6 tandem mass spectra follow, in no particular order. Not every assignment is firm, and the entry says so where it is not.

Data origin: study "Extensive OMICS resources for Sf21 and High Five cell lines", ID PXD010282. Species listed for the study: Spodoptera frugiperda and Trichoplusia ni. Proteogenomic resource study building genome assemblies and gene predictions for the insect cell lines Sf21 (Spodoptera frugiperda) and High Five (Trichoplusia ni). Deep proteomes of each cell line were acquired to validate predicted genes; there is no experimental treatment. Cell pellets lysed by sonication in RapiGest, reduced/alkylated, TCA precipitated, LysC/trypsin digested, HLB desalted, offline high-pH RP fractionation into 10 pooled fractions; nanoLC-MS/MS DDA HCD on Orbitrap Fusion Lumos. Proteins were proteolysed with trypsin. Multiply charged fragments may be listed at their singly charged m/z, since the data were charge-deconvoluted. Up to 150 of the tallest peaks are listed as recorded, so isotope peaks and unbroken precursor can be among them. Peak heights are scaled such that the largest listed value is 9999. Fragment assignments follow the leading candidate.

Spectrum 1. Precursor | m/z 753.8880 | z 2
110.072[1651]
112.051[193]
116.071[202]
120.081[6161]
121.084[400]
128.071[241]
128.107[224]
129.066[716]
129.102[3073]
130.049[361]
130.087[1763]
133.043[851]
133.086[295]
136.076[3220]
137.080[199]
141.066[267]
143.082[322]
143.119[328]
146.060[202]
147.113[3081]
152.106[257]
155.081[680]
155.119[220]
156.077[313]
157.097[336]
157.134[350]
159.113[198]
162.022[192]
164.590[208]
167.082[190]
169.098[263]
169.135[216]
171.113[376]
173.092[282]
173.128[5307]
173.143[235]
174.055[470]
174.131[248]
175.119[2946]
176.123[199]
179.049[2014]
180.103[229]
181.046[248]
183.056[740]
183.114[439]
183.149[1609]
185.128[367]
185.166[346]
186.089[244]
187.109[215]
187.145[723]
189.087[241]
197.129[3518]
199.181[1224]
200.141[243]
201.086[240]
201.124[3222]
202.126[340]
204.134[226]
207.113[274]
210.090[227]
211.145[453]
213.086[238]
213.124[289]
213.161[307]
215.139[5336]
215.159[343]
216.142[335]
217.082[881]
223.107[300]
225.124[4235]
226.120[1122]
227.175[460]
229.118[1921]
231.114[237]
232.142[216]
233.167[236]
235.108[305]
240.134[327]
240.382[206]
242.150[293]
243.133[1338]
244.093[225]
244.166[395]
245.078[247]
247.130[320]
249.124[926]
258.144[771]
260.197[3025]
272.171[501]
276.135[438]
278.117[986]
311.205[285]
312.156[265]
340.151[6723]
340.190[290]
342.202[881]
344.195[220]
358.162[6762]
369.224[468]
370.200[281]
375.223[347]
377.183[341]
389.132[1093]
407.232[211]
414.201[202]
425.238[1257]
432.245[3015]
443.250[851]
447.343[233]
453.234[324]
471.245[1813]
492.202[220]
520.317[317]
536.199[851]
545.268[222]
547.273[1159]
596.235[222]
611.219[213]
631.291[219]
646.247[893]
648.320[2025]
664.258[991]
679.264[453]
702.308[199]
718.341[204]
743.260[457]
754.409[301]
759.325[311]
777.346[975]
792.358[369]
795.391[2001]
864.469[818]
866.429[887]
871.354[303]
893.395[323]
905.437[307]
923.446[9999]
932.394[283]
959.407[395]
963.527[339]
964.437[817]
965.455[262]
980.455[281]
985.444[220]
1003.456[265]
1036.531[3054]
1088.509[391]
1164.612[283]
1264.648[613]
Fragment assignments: 120.081: imm. F, 121.084: imm. F iso1, 129.066: internal GA, 129.102: y1-H2O, 130.087: y1-NH3, 143.119: internal IG-CO, 147.113: y1, 171.113: internal IG, 189.087: internal TN(deam)-CO, 199.181: internal LI-CO, 201.124: internal LD-CO, 202.126: internal LD-CO iso1, 215.139: a2, 216.142: a2 iso1, 217.082: internal TN(deam), 225.124: b2-H2O, 227.175: internal LI, 229.118: internal LD, 231.114: internal FT-H2O, 242.150: internal IGA, 243.133: b2, 249.124: internal FT, 260.197: y2, 276.135: internal GAF, 340.151: b3-H2O, 342.202: internal LDL, 358.162: b3, 375.223: y3, 377.183: internal GAFT, 389.132: internal TN(deam)GD, 432.245: y4, 443.250: a4, 453.234: b4-H2O, 471.245: b4, 547.273: y5, 631.291: y6-NH3, 648.320: y6, 795.391: y7, 866.429: y8, 905.437: y9-H2O, 923.446: y9, 1036.531: y10, 1264.648: y12
Rank 1: ELDLIGAFTN(deam)GDIK 0.99
Explained intensity: 59%; Backbone bonds with an ion: 12 of 13; Observed mass: 1505.761 Da

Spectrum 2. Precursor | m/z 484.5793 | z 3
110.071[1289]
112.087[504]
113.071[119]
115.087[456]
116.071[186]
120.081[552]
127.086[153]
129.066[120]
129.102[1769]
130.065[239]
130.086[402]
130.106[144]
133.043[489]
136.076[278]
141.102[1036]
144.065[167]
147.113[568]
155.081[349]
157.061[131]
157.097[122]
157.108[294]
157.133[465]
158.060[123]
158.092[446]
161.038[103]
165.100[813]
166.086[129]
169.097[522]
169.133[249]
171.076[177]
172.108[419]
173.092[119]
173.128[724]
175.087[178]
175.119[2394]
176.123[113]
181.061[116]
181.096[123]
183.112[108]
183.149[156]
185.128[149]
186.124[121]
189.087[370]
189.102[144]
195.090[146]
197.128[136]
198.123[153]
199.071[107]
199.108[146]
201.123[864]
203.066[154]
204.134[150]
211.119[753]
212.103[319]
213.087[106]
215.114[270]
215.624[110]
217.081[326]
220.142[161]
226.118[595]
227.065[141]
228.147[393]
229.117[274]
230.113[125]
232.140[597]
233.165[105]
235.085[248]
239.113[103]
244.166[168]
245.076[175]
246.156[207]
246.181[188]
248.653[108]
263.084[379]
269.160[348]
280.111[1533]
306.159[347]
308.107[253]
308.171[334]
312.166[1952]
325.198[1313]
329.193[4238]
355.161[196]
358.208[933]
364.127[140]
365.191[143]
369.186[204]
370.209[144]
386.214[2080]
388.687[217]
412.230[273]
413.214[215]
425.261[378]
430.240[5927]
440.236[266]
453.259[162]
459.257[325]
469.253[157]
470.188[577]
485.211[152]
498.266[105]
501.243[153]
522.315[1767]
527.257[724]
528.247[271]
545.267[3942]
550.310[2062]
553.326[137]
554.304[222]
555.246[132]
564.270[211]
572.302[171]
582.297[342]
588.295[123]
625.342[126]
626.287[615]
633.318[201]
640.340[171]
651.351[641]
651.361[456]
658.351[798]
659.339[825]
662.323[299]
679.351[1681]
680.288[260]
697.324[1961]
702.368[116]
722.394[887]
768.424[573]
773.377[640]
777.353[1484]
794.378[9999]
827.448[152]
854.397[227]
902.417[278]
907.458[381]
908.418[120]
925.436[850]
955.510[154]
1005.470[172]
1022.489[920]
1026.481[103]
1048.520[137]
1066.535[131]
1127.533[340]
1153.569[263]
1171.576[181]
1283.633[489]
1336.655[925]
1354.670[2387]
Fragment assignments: 112.087: imm. R-NH3, 127.086: internal PG-CO, 141.102: a2, 155.081: internal PG, 157.108: y1-H2O, 158.092: y1-NH3, 165.100: y3++, 169.097: b2, 175.119: y1, 176.123: y1 iso1, 181.096: internal TP-H2O, 189.087: internal DT-CO, 198.123: internal PQ-CO, 199.071: internal DT-H2O, 199.108: internal TP, 201.123: internal DI-CO, 215.114: y2-NH3, 215.624: y4++, 217.081: internal DT, 226.118: internal PQ, 227.065: internal ED-H2O, 228.147: internal AR, 229.117: internal DI, 232.140: y2, 245.076: internal ED, 308.171: b3-NH3, 312.166: y3-NH3, 325.198: b3, 329.193: y3, 355.161: internal PQE, 388.687: b7-H2O++, 412.230: y4-H2O, 413.214: y4-NH3, 430.240: y4, 453.259: internal ARPQ, 470.188: internal PQED, 522.315: a5, 527.257: y5-H2O, 545.267: y5, 550.310: b5, 564.270: y10++, 633.318: y11-H2O++, 640.340: y6-H2O, 651.361: a6, 658.351: y6, 662.323: b6-NH3, 679.351: b6, 773.377: y7, 777.353: b7-NH3, 794.378: b7, 902.417: y8, 907.458: b8, 1005.470: b9-NH3, 1022.489: b9, 1127.533: y10, 1283.633: y11, 1336.655: y12-H2O, 1354.670: y12
Rank 1: PARPQEDIDTPGR 0.99
Explained intensity: 64%; Backbone bonds with an ion: 11 of 12; Observed mass: 1450.716 Da

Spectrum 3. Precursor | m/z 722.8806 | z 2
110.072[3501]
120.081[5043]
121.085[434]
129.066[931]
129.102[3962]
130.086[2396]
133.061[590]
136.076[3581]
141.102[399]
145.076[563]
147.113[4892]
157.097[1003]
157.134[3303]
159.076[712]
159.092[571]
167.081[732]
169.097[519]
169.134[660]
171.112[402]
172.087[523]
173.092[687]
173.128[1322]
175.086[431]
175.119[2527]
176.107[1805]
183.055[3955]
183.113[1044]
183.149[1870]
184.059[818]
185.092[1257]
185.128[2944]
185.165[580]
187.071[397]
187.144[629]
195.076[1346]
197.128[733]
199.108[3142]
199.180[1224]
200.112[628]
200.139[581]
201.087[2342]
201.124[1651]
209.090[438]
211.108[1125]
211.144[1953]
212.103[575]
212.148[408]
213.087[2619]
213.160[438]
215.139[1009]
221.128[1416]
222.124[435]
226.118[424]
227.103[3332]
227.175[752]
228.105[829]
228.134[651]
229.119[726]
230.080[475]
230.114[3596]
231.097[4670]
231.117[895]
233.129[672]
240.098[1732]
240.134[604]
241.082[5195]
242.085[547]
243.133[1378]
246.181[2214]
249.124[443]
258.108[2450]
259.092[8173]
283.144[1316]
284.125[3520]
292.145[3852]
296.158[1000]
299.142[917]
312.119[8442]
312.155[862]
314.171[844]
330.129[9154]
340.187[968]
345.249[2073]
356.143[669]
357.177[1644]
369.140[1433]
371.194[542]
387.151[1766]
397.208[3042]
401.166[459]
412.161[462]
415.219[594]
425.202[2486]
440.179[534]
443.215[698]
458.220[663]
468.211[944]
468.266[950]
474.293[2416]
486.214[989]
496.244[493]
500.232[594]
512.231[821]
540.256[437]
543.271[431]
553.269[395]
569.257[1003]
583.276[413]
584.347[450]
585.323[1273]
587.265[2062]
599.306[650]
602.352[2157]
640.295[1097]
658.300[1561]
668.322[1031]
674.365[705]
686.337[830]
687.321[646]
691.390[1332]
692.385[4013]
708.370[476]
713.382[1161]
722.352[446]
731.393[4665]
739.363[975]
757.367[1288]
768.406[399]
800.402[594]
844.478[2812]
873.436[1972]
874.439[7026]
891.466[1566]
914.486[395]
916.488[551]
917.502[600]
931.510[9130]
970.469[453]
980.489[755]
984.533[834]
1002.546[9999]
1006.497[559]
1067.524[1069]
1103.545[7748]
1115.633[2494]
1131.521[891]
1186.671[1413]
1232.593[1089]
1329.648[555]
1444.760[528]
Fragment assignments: 129.102: y1-H2O, 130.086: y1-NH3, 147.113: y1, 231.097: a2, 241.082: b2-H2O, 242.085: b2-H2O iso1, 246.181: y2, 259.092: b2, 296.158: internal EAL-H2O, 312.119: b3-H2O, 314.171: internal EAL, 330.129: b3, 345.249: y3, 357.177: internal QEV, 369.140: internal EQE-H2O, 371.194: internal LEQ, 387.151: internal EQE, 415.219: a4, 425.202: b4-H2O, 443.215: b4, 474.293: y4, 496.244: b5-H2O, 500.232: internal LEQE, 583.276: b6-H2O, 585.323: y5-NH3, 602.352: y5, 713.382: y6-H2O, 731.393: y6, 844.478: y7, 914.486: y8-NH3, 931.510: y8, 984.533: y9-H2O, 1002.546: y9, 1115.633: y10, 1186.671: y11, 1444.760: p
Rank 1: EEALASLEQEVVK 0.75; none of these 0.25
Observed mass: 1443.747 Da

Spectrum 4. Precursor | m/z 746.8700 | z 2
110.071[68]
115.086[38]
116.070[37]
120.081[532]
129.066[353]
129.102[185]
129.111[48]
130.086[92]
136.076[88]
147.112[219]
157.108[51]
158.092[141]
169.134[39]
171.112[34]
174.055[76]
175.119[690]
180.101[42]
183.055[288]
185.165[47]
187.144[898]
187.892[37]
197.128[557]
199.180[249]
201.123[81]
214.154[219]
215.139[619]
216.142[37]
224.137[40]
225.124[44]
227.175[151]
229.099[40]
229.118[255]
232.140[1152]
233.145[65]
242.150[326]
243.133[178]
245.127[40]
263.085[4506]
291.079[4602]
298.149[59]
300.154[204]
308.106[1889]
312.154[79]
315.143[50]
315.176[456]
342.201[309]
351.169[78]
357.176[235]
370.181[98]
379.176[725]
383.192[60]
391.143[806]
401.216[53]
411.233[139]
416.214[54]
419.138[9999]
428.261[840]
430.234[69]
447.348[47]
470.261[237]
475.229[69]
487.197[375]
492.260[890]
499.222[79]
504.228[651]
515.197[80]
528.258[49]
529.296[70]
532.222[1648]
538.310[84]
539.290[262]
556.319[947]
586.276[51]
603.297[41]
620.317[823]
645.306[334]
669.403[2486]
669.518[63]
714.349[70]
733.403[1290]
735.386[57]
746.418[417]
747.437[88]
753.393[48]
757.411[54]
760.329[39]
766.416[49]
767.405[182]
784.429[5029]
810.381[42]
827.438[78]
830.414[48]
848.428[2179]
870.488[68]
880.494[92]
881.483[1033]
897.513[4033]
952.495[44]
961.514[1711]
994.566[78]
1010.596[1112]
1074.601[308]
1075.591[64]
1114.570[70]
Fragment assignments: 120.081: imm. F, 157.108: y1-H2O, 158.092: y1-NH3, 175.119: y1, 199.180: internal IL-CO, 201.123: internal LD-CO, 214.154: internal QI-CO, 227.175: internal IL, 229.118: internal LD, 232.140: y2, 233.145: y2 iso1, 242.150: internal QI, 263.085: a2, 291.079: b2, 315.176: y3-CH4SO, 342.201: internal ILD, 357.176: internal DLQ, 379.176: y3, 391.143: a3, 419.138: b3, 428.261: y4-CH4SO, 470.261: internal QILD, 475.229: y4-NH3, 492.260: y4, 504.228: a4, 515.197: b4-NH3, 532.222: b4, 556.319: y5-CH4SO, 603.297: y5-NH3, 620.317: y5, 645.306: b5, 669.403: y6-CH4SO, 733.403: y6, 760.329: b6, 784.429: y7-CH4SO, 830.414: y7-H2O, 848.428: y7, 897.513: y8-CH4SO, 961.514: y8, 1010.596: y9-CH4SO, 1074.601: y9
Rank 1: C(pyrocam)FQILDLQLM(ox)GR 0.75; none of these 0.25
Observed mass: 1491.725 Da

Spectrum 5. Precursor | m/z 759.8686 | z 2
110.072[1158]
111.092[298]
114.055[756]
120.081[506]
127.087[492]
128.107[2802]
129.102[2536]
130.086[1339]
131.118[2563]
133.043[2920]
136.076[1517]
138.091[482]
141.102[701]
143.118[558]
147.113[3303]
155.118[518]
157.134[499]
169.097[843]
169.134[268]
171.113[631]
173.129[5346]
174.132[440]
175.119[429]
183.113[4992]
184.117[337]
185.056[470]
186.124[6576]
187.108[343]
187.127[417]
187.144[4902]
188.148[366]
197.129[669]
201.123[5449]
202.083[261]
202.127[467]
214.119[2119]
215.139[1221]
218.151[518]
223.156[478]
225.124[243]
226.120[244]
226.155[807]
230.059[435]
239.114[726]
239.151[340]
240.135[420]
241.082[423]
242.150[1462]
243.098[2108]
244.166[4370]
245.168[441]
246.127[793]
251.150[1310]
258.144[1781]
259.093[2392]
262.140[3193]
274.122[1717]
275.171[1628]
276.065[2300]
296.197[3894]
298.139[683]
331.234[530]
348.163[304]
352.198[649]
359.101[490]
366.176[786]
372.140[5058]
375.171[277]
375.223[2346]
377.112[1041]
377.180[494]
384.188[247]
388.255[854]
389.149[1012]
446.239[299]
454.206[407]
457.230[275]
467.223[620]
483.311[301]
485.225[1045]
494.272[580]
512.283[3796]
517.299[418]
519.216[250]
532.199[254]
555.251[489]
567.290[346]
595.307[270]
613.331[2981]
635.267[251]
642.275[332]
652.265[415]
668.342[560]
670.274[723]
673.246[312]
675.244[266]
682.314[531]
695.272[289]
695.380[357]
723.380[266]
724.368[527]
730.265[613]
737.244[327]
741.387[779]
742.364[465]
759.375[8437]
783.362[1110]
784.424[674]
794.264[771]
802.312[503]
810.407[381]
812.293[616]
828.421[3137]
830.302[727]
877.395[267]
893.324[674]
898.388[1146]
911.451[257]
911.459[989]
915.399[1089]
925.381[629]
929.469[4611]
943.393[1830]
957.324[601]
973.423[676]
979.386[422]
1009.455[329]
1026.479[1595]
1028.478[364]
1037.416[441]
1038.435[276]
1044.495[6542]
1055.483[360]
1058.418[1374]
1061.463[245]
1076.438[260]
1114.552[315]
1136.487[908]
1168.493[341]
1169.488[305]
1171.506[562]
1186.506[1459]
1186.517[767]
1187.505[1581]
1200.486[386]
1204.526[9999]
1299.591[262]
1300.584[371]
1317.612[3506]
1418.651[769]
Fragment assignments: 110.072: imm. H, 129.102: y1-H2O, 130.086: y1-NH3, 133.043: imm. C(cam), 147.113: y1, 173.129: a2, 174.132: a2 iso1, 183.113: b2-H2O, 184.117: b2-H2O iso1, 187.144: internal TL-CO, 188.148: internal TL-CO iso1, 197.129: internal TL-H2O, 201.123: b2, 202.127: b2 iso1, 215.139: internal TL, 223.156: internal HL-CO, 239.114: internal TH, 246.127: internal LC(cam)-CO, 251.150: internal HL, 262.140: y2, 274.122: internal LC(cam), 276.065: internal C(cam)D, 296.197: b3-H2O, 352.198: internal THL, 359.101: internal C(cam)DT-H2O, 366.176: internal HLD, 375.171: internal TLC(cam), 375.223: y3, 377.112: internal C(cam)DT, 389.149: internal LC(cam)D, 454.206: internal SQTH, 467.223: internal THLD, 494.272: y4-H2O, 512.283: y4, 613.331: y5, 723.380: y6-H2O, 724.368: y6-NH3, 741.387: y6, 810.407: y7-H2O, 828.421: y7, 911.459: y8-H2O, 929.469: y8, 1026.479: y9-H2O, 1044.495: y9, 1186.517: y10-H2O, 1187.505: y10-NH3, 1204.526: y10, 1299.591: y11-H2O, 1300.584: y11-NH3, 1317.612: y11, 1418.651: y12
Rank 1: VTLC(cam)DTSQTHLDK at M+1 0.99
Explained intensity: 54%; Backbone bonds with an ion: 12 of 12; Observed mass: 1517.723 Da (M+1 peak)

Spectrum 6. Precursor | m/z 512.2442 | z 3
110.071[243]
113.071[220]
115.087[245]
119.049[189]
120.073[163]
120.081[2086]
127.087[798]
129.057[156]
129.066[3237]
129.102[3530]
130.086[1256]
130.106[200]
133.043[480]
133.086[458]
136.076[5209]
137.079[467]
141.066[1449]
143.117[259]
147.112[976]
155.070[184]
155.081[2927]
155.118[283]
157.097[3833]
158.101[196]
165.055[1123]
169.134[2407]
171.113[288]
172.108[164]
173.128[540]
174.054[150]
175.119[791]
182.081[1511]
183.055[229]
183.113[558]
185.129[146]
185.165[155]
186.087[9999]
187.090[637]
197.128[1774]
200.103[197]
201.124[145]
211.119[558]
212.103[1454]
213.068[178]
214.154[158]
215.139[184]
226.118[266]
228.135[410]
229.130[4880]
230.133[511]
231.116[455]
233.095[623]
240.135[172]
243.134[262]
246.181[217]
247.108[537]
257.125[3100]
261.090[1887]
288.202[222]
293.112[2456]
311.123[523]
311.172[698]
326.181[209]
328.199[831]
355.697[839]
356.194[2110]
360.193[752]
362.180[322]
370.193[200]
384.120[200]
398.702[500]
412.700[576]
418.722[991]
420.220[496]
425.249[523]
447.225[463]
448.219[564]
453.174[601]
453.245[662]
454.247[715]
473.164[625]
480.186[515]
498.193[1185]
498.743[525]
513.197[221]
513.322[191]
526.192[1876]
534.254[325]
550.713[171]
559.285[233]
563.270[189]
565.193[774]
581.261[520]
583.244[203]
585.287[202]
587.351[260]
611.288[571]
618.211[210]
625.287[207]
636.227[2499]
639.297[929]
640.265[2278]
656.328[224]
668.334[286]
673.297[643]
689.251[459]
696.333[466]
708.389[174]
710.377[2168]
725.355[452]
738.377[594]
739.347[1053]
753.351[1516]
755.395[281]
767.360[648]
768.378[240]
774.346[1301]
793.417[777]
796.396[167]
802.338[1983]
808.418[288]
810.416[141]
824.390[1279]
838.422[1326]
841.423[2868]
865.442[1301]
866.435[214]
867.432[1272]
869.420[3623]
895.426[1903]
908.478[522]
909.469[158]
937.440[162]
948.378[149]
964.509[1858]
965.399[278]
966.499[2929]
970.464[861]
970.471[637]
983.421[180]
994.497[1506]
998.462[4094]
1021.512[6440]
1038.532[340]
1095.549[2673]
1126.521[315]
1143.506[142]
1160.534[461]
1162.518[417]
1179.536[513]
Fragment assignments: no ion series assigned
Rank 1: no reliable match
Observed mass: 1533.711 Da